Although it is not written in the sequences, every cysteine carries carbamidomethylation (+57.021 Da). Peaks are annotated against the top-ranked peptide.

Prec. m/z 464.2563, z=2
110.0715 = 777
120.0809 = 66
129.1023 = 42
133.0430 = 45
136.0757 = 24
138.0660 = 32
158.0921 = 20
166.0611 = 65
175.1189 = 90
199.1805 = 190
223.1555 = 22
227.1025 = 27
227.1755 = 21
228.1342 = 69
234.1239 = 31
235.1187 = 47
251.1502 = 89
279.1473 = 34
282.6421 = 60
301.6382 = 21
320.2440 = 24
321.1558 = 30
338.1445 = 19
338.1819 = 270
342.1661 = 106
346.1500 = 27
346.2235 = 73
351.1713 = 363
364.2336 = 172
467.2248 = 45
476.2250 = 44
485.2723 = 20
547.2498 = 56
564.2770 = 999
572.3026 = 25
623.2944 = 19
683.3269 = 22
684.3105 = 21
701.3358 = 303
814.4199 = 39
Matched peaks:
y1	175.1189
y2	338.1819
y3	467.2248
y4	564.2770
y4^2	282.6421
y5	701.3358
y5^2	351.1713
y6	814.4199
b2	227.1755
b3	364.2336
y1-NH3	158.0921
y2-NH3	321.1558
y4-NH3	547.2498
y5-H2O	683.3269
y5-NH3	684.3105
y5-H2O^2	342.1661
b3-H2O	346.2235
a2	199.1805
int(IH-CO)	223.1555
int(PE)	227.1025
int(HP)	235.1187
int(IH)	251.1502
immonium H	110.0715
immonium Y	136.0757
Sequence: IIHPEYR
Chance of being right: 99%
Lower-ranked matches: none close
Mods: none
Molecular formula: C43H66N12O11
Error: +0.7 ppm
Precursor neutral mass: 926.498 Da
Cleavage: one end was not made by the enzyme

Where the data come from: The biological source of the sample is Xenopus laevis. The sample: material: calvaria bone (frontoparietal); time: stage NF60 (metamorphic tadpole). The digesting enzyme was trypsin. The mass spectrometer used was Q Exactive HF-X, with HCD as the fragmentation method.